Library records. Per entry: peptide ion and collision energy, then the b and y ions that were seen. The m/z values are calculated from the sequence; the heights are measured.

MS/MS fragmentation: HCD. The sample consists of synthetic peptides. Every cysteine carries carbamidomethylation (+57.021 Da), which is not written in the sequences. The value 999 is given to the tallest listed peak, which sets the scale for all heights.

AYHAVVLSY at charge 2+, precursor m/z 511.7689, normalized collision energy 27
[
MZ:182.081 intensity:999 id:y1,
MZ:269.113 intensity:913 id:y2,
MZ:321.174 intensity:10 id:b6^2,
MZ:372.167 intensity:139 id:b3,
MZ:377.716 intensity:11 id:b7^2,
MZ:382.197 intensity:35 id:y3,
MZ:421.232 intensity:50 id:b8^2,
MZ:443.204 intensity:325 id:b4,
MZ:542.272 intensity:502 id:b5,
MZ:641.341 intensity:825 id:b6,
MZ:754.425 intensity:485 id:b7,
MZ:841.457 intensity:238 id:b8
]

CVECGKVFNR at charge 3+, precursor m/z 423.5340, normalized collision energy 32
[
MZ:175.119 intensity:272 id:y1,
MZ:260.106 intensity:110 id:b2,
MZ:289.162 intensity:175 id:y2,
MZ:332.200 intensity:59 id:y5^2,
MZ:360.711 intensity:129 id:y6^2,
MZ:389.149 intensity:71 id:b3,
MZ:436.230 intensity:999 id:y3,
MZ:440.727 intensity:644 id:y7^2,
MZ:505.248 intensity:362 id:y8^2,
MZ:535.299 intensity:973 id:y4,
MZ:549.180 intensity:13 id:b4,
MZ:554.782 intensity:202 id:y9^2,
MZ:606.201 intensity:16 id:b5,
MZ:663.394 intensity:126 id:y5,
MZ:720.415 intensity:492 id:y6,
MZ:880.446 intensity:155 id:y7,
MZ:1009.488 intensity:23 id:y8
]

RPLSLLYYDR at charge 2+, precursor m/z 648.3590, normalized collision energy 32
[
MZ:175.119 intensity:999 id:y1,
MZ:254.161 intensity:23 id:b2,
MZ:290.146 intensity:30 id:y2,
MZ:453.209 intensity:25 id:y3,
MZ:561.303 intensity:19 id:b9^2,
MZ:567.361 intensity:48 id:b5,
MZ:570.308 intensity:104 id:y9^2,
MZ:616.273 intensity:57 id:y4,
MZ:680.445 intensity:232 id:b6,
MZ:729.357 intensity:63 id:y5,
MZ:842.441 intensity:66 id:y6,
MZ:843.509 intensity:263 id:b7,
MZ:929.473 intensity:135 id:y7,
MZ:1006.572 intensity:114 id:b8,
MZ:1042.557 intensity:95 id:y8,
MZ:1121.599 intensity:828 id:b9,
MZ:1139.609 intensity:794 id:y9
]